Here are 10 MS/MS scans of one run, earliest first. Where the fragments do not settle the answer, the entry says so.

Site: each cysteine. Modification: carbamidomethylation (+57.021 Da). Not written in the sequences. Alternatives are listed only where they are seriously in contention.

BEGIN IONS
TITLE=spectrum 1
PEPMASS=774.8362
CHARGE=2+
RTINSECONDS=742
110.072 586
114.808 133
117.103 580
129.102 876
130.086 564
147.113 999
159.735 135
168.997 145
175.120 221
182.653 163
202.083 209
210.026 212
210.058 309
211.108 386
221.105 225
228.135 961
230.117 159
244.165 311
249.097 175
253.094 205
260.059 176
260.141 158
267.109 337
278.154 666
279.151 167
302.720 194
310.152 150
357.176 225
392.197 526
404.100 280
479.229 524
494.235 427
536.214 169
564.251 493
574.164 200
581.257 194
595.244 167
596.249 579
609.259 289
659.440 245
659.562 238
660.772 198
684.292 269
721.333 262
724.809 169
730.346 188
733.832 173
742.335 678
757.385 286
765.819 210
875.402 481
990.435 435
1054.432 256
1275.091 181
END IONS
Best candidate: VQEHDM(+15.99)ANQSNMK picked at isotope +1, 0.99
Assignments:
110.072	imm H
129.102	y1-H2O
130.086	y1-NH3
147.113	y1
202.083	int. SN
211.108	b2-NH3
228.135	b2
249.097	int. EH-H2O
253.094	int. HD
260.141	y2-H2O
267.109	int. EH
278.154	y2
357.176	b3
392.197	y3
479.229	y4
494.235	b4
564.251	y10-CH4SO^2
596.249	y10^2
609.259	b5
660.772	y11^2
721.333	y6
724.809	y12^2
742.335	parent-CH4SO^2
765.819	parent-NH3^2
875.402	y8-CH4SO
990.435	y9-CH4SO
1054.432	y9

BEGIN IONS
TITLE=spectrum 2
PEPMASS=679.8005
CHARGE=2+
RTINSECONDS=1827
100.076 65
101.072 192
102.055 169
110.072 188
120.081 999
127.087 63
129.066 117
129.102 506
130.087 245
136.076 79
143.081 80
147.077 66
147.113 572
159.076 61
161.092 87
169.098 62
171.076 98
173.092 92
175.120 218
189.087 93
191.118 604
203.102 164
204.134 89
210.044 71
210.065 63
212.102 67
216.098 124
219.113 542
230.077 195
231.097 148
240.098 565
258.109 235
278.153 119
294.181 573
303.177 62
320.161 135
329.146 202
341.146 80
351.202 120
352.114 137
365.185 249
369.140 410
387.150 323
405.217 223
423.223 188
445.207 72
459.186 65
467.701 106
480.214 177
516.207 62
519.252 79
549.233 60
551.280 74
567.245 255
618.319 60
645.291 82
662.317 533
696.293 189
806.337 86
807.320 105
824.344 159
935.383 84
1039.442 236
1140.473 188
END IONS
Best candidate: FATSQQESN(+0.98)SMK, 0.99
Assignments:
101.072	imm Q
102.055	imm E
120.081	imm F
129.102	y1-H2O
130.087	y1-NH3
147.113	y1
161.092	int. TS-CO
171.076	int. TS-H2O
173.092	int. AT
189.087	int. TS
191.118	a2
216.098	int. SQ
219.113	b2
240.098	int. QE-H2O
258.109	int. QE
278.153	y2
320.161	b3
365.185	y3
445.207	int. TSQQ
467.701	y8-H2O^2
480.214	y4
549.233	y5-H2O
567.245	y5
696.293	y6
806.337	y7-H2O
807.320	y7-NH3
824.344	y7
935.383	y8-NH3
1039.442	y9

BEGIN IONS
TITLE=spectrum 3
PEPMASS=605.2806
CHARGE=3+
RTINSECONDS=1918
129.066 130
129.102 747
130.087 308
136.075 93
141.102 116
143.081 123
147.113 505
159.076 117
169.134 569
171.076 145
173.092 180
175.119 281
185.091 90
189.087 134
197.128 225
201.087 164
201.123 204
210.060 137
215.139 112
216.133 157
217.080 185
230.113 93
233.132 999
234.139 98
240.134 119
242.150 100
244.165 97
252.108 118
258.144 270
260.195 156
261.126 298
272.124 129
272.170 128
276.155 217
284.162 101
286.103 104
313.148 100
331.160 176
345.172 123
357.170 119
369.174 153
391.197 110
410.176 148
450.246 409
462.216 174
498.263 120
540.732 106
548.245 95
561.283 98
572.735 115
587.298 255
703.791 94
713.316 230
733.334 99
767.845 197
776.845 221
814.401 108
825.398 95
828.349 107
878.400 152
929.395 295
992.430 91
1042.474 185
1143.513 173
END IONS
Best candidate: M(+15.99)LSAGGHTLTDGGHGEEK picked at isotope +1, 0.99
Assignments:
129.102	y1-H2O
130.087	y1-NH3
147.113	y1
197.128	b2-CH4SO
233.132	a2
252.108	int. GGH
258.144	y2-H2O
261.126	b2
276.155	y2
284.162	b3-CH4SO
357.170	y7^2
462.216	y4
713.316	y7
733.334	y15^2
767.845	y16-H2O^2
776.845	y16^2
828.349	y8
929.395	y9
1042.474	y10
1143.513	y11

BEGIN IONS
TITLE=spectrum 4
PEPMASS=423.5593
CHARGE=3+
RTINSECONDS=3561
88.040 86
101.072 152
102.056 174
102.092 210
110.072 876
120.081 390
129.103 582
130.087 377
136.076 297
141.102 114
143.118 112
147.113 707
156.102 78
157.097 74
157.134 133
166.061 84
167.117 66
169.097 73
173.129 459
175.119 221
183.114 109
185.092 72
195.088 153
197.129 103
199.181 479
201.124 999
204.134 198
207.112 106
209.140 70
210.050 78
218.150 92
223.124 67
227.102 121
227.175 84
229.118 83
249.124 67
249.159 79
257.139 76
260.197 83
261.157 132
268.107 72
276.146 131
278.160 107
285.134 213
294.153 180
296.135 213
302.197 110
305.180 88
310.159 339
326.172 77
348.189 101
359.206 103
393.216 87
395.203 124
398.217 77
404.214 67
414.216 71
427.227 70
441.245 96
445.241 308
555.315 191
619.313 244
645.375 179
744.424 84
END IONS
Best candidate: DISAHVTVPSGGK picked at isotope +1, 0.90
Assignments:
88.040	a1
110.072	imm H
129.103	y1-H2O
130.087	y1-NH3
147.113	y1
201.124	a2
204.134	y2
223.124	y5^2
229.118	b2
261.157	y3
296.135	int. SAH
348.189	y4
395.203	int. SAHV
427.227	y5-H2O
441.245	y9^2
445.241	y5
744.424	y8

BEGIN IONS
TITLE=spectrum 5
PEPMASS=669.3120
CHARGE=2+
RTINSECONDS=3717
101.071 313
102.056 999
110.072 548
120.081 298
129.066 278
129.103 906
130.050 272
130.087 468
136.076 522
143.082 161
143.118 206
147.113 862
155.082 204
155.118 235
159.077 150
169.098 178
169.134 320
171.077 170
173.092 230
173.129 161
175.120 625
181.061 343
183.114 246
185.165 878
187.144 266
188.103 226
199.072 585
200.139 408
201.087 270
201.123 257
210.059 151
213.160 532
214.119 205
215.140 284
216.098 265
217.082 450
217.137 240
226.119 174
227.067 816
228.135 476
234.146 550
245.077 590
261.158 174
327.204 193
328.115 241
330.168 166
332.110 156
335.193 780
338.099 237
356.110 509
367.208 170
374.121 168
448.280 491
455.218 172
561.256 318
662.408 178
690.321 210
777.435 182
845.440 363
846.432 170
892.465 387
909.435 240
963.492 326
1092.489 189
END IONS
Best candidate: EDEADDTILTSK picked at isotope +1, 0.99
Assignments:
102.056	a1
129.103	y1-H2O
130.087	y1-NH3
147.113	y1
217.082	a2
227.067	b2-H2O
234.146	y2
245.077	b2
330.168	int. DTI
332.110	int. DDT
335.193	y3
356.110	b3-H2O
374.121	b3
448.280	y4
662.408	y6
777.435	y7
892.465	y8
963.492	y9

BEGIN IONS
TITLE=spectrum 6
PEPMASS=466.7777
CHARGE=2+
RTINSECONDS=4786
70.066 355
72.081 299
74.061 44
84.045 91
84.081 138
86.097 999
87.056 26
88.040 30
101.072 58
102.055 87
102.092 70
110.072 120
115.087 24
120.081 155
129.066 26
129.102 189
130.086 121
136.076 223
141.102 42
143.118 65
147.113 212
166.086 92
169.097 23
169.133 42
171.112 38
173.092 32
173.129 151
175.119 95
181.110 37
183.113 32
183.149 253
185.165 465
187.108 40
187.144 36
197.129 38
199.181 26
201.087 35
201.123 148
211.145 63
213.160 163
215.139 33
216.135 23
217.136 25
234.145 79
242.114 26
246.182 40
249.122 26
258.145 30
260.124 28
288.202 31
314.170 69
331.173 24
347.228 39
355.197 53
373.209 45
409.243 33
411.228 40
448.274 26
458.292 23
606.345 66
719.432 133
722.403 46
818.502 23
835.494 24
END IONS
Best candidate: PIEALYVK, 0.75 or anything else, 0.25
Assignments:
70.066	imm P
72.081	imm V
84.045	imm E-H2O
84.081	imm K-NH3
86.097	imm L/I
102.055	imm E
129.102	y1-H2O
130.086	y1-NH3
136.076	imm Y
147.113	y1
173.092	int. EA-CO
183.149	a2
201.087	int. EA
211.145	b2
246.182	y2
314.170	int. IEA
409.243	y3
411.228	b4
722.403	y6
835.494	y7

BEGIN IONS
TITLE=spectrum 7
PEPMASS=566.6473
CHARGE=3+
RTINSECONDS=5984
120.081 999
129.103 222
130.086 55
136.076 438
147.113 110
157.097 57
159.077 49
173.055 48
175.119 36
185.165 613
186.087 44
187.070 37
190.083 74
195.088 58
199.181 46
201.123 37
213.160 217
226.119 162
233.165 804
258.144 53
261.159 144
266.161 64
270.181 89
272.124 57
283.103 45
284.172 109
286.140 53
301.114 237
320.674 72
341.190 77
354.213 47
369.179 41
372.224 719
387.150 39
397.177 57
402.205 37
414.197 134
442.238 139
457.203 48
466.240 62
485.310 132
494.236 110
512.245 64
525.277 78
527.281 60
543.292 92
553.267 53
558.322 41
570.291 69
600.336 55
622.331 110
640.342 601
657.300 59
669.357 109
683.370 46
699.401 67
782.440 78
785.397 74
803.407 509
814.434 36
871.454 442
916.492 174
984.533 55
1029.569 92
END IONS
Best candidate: IVGVN(+0.98)GQLIYPTTGHK, 0.90
Assignments:
129.103	y1-H2O
130.086	y1-NH3
136.076	imm Y
147.113	y1
157.097	int. VG
159.077	int. TG
173.055	int. N(+0.98)G
185.165	a2
186.087	int. GQ
195.088	int. GH
213.160	b2
266.161	y2-H2O
270.181	b3
272.124	int. GVN(+0.98)
284.172	y2
301.114	int. N(+0.98)GQ
320.674	y6^2
341.190	y3
402.205	y7^2
414.197	int. N(+0.98)GQL
442.238	y4
494.236	int. PTTGH
525.277	y5-H2O
543.292	y5
622.331	y6-H2O
640.342	y6
669.357	b7
782.440	b8
785.397	y7-H2O
803.407	y7
916.492	y8
1029.569	y9

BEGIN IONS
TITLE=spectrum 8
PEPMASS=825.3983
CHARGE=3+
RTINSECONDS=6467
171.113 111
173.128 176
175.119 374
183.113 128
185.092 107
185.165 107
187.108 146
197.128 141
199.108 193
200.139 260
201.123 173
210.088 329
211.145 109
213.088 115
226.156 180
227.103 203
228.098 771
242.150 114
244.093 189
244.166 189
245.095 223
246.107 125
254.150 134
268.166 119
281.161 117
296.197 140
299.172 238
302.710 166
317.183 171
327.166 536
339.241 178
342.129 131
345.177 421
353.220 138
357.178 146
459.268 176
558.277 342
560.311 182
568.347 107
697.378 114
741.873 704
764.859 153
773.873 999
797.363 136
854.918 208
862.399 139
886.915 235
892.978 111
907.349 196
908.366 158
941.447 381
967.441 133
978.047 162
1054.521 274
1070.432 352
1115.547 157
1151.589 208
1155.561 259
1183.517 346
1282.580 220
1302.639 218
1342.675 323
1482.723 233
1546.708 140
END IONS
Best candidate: GSTVIQDPEPM(+15.99)FTIDEHTGQVR picked at isotope +1, 0.85 or GSTVIQDPEP(+15.99)MFTIDEHTGQVR picked at isotope +1, 0.10
Same sequence; the site is what is uncertain.
Assignments (top candidate):
175.119	y1
228.098	b3-H2O
246.107	b3
317.183	a4
327.166	b4-H2O
342.129	int. DPE
345.177	b4
357.178	int. IQD
459.268	y4
560.311	y5
697.378	y6
741.873	y13-CH4SO^2
764.859	y13-H2O^2
773.873	y13^2
854.918	y15-CH4SO^2
886.915	y15^2
941.447	y8
1054.521	y9
1155.561	y10
1302.639	y11
1482.723	y13-CH4SO
1546.708	y13

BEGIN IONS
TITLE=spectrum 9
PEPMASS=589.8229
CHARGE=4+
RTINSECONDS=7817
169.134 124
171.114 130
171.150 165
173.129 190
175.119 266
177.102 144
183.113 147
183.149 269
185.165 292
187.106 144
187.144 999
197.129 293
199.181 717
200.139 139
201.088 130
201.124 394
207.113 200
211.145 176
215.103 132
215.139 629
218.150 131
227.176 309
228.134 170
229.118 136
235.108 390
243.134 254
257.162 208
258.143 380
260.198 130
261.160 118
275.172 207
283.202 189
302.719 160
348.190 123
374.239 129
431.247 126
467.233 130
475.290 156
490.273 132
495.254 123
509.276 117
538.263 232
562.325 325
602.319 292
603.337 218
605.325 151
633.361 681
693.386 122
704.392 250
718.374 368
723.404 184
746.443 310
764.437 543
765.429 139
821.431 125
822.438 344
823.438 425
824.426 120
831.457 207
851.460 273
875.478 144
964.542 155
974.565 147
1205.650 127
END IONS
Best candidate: LIVTHEAPISSGFGAEIASTVQK picked at isotope +1, 0.99
Assignments:
199.181	a2
227.176	b2
257.162	y2-H2O
258.143	y2-NH3
275.172	y2
374.239	y3
431.247	b8^2
475.290	y4
562.325	y5
603.337	b12^2
633.361	y6
693.386	b6
746.443	y7
764.437	b7
823.438	y17-NH3^2
875.478	y8
974.565	b9
1205.650	b12

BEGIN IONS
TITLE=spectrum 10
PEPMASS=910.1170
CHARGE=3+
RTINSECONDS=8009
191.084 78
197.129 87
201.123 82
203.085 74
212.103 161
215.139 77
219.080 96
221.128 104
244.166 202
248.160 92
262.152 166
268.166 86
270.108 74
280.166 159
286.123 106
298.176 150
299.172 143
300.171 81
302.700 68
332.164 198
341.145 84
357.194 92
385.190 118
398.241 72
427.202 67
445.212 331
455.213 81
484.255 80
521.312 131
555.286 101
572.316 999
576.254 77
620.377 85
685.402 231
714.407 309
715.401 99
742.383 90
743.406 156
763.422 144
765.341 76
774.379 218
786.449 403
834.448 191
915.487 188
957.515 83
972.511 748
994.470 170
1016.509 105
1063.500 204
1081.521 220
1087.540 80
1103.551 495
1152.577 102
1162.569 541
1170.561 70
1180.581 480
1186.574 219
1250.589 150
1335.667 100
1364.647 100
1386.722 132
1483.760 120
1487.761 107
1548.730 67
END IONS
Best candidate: GLQVVEHACSVPSLM(+15.99)MGETLPNVSR picked at isotope +1, 0.98
Assignments:
197.129	int. VP
201.123	int. SL
212.103	int. PN
215.139	int. TL
262.152	y2
280.166	int. PSL-H2O
298.176	int. PSL
299.172	b3
398.241	b4
445.212	int. PSLM(+15.99)
555.286	y5-NH3
572.316	y5
576.254	int. PSLM(+15.99)M
685.402	y6
742.383	y14-CH4SO^2
774.379	y14^2
786.449	y7
834.448	b8
915.487	y8
972.511	y9
994.470	b9
1063.500	b10-H2O
1081.521	b10
1103.551	y10
1162.569	b11-H2O
1180.581	b11
1250.589	y11
1335.667	y24^2
1483.760	y14-CH4SO

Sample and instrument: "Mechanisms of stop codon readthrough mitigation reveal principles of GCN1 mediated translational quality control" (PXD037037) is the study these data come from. The study's record names Caenorhabditis elegans and Homo sapiens. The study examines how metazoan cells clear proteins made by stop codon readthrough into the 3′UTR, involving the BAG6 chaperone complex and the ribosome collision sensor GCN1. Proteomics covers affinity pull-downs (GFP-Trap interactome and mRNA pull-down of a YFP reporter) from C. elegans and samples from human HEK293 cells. Proteins were digested with trypsin. Instrument: Q Exactive HF; fragmentation: HCD.